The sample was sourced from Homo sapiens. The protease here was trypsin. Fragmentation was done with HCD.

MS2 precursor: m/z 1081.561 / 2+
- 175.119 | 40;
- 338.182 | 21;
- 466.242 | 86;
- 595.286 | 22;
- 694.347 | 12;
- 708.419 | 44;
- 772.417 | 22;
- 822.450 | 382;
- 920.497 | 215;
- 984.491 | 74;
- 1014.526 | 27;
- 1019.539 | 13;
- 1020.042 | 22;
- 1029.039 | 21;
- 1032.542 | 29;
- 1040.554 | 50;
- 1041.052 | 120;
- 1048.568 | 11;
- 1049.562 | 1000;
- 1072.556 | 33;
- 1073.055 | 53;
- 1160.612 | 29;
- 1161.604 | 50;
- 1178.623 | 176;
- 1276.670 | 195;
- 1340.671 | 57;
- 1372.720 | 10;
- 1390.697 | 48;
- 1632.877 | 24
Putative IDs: {"VAGM[+15.9949]LQRPDQLDKVEQYR": 0.90}
Elemental formula: C92H152N28O30S | Monoisotopic mass: 2161.0950 Da | Backbone bonds with an ion: 8 of 17 | Source protein: Exocyst complex component 3 (EXOC3, O60645) | Residues: 16-33 | Organism: Homo sapiens | Order not shown by the fragments: V1-R7, P8-D9, Q10-D12
Fragment matches: 1049.562 = precursor-CH4SO^2, 822.450 = y6, 920.497 = b9-CH4SO, 1276.670 = b12-CH4SO, 1178.623 = y9, 466.242 = y3, 984.491 = b9, 1340.671 = b12, 1073.055 = precursor-NH3^2, 1161.604 = y9-NH3, 1390.697 = y11, 708.419 = b7-CH4SO, 175.119 = y1, 1072.556 = precursor-H2O^2, 1032.542 = y8-H2O, 1160.612 = y9-H2O, 1632.877 = b15-CH4SO, 595.286 = y4, 772.417 = b7, 338.182 = y2, 694.347 = y5